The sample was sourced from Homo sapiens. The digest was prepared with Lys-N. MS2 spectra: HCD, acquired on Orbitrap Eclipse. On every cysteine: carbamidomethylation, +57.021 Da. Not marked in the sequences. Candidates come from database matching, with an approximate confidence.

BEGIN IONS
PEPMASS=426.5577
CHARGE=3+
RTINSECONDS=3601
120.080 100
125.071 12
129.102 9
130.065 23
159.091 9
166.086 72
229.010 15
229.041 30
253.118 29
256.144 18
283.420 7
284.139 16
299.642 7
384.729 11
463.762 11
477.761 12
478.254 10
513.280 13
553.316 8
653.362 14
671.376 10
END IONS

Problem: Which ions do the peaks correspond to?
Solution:
166.086  y1
253.118  y2
671.376  b6
477.761  b8²⁺
513.280  b9²⁺
256.144  int(PW-CO)
284.139  int(PW)
120.080  imm(F)
159.091  imm(W)

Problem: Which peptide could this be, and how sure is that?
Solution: KREGVTPWASF - 99%

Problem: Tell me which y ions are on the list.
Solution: y1 and y2.